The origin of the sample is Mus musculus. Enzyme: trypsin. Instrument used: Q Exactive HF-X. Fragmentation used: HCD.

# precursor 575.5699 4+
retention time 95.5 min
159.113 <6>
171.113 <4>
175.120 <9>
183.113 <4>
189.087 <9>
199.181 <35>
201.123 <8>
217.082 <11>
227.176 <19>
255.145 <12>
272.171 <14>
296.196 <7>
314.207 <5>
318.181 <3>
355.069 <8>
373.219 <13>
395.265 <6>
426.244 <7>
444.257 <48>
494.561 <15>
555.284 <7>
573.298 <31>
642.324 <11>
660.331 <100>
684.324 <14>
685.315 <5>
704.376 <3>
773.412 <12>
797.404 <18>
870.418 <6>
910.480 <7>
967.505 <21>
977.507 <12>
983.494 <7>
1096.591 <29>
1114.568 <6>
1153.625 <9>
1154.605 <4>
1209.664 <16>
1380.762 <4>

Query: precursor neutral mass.
2298.250 Da = 4 × (m/z − 1.00728).

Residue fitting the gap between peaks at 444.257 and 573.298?
The observed gap, 129.041, agrees with the residue mass of glutamate (E), 129.043.

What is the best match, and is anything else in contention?
- ILSVPKVDDEILGFISEATPR (confidence 99%)

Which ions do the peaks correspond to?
[(660.331, "y6"), (444.257, "y4"), (199.181, "a2"), (573.298, "y5"), (1096.591, "b10"), (227.176, "b2"), (1209.664, "b11"), (684.324, "int. PKVDDE"), (272.171, "y2"), (373.219, "y3"), (255.145, "y2-NH3"), (773.412, "y7"), (977.507, "y9"), (217.082, "int. SE"), (642.324, "y6-H2O"), (175.120, "y1"), (189.087, "int. SE-CO"), (201.123, "int. LS"), (296.196, "b3-H2O"), (555.284, "y5-H2O"), (426.244, "y4-H2O"), (395.265, "b4-H2O"), (314.207, "b3"), (171.113, "int. LG"), (183.113, "int. LS-H2O"), (318.181, "int. LGF")]